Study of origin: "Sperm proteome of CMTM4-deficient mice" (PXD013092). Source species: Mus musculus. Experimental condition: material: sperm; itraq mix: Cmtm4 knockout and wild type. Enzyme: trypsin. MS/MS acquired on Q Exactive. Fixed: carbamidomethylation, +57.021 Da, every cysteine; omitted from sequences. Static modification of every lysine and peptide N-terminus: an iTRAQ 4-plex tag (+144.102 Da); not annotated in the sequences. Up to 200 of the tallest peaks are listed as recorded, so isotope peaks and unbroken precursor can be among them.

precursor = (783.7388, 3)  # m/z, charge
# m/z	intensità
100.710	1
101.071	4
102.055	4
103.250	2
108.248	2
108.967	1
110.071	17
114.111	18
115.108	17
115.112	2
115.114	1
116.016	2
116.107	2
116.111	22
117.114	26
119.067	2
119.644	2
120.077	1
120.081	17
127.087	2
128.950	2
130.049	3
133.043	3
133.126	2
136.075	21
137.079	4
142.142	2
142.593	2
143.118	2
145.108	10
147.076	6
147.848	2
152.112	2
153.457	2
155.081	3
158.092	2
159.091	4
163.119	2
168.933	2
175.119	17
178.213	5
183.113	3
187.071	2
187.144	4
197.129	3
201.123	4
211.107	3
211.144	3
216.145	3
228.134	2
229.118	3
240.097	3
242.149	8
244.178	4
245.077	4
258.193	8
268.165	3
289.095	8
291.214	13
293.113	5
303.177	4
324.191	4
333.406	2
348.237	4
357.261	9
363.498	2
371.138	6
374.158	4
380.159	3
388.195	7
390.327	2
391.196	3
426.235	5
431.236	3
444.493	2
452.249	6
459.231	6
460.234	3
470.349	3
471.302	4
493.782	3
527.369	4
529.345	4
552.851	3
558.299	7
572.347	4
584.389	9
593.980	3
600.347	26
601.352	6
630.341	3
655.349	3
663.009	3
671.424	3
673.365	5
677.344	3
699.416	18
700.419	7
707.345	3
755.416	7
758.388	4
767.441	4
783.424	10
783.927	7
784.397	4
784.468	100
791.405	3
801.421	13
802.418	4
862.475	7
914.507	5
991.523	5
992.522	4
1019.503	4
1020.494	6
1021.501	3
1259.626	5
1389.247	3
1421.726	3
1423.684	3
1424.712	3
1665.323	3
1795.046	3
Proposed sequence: LVNEVYEVDETIQT(+27.99)LQQR, 85%
Error: -1.5 ppm
Explained intensity: 39%
From protein: Tektin-3 (Tekt3, Q6X6Z7)
Organism: Mus musculus
Annotation: 175.119 y1; 303.177 y2; 431.236 y3; 673.365 y5; 801.421 y6; 914.507 y7; 1259.626 y10; 258.193 b1; 357.261 b2; 471.302 b3; 600.347 b4; 699.416 b5; 862.475 b6; 991.523 b7; 158.092 y1-NH3; 655.349 y5-H2O; 671.424 a5; 101.071 Imm-Q; 102.055 Imm-E; 136.075 Imm-Y; 145.108 intact tag; 114.111 reporter; 115.108 reporter; 115.112 reporter; 115.114 reporter; 116.107 reporter; 116.111 reporter; 117.114 reporter; 137.079 Imm-Y 13C; 601.352 b4 13C; 700.419 b5 13C; 802.418 y6 13C; 992.522 b7 13C